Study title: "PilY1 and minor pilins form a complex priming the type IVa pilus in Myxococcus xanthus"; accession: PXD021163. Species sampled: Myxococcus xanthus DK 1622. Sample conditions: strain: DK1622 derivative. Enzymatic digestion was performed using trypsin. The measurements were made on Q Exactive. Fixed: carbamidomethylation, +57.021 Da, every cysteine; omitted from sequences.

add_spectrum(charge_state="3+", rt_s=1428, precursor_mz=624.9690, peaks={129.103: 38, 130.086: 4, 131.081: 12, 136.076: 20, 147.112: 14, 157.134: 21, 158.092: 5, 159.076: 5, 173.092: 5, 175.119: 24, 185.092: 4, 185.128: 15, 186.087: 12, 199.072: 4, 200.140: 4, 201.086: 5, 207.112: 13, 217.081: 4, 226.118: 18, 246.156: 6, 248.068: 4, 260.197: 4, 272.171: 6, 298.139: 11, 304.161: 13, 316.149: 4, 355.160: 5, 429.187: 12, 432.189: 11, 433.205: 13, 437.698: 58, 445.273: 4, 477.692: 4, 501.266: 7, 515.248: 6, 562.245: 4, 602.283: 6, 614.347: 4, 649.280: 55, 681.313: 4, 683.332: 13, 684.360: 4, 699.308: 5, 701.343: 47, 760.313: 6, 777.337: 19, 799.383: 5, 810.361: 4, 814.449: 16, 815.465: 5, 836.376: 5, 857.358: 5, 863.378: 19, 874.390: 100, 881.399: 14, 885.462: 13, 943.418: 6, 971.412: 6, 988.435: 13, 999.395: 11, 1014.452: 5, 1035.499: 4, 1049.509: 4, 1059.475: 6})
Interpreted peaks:
175.119 → y1
304.161 → y2
433.205 → y3
562.245 → y4
649.280 → y5
777.337 → y6
874.390 → y7
437.698 → y7 2+
988.435 → y8
1059.475 → y9
201.086 → b2
515.248 → b5
602.283 → b6
701.343 → b7
885.462 → b9
158.092 → y1-NH3
760.313 → y6-NH3
857.358 → y7-NH3
429.187 → y7-NH3 2+
971.412 → y8-NH3
683.332 → b7-H2O
173.092 → a2
131.081 → internal AS-CO
157.134 → internal LA-CO
159.076 → internal AS
185.128 → internal LA
186.087 → internal AN
199.072 → internal SE-H2O
217.081 → internal SE
226.118 → internal PQ
Top candidate: AEKDASVLANPQSEEER
Reliability: high, 99%
Modified residues: none | Chemical formula: C76H125N23O32 | Mass error: -0.5 ppm | Intensity explained: 65% | Source protein: Adenosylhomocysteinase (ahcY, Q1CY84) | Position in protein: 155-171 | Precursor neutral mass: 1871.885 Da | Stretches of unproven order: A1-E2, K3-A5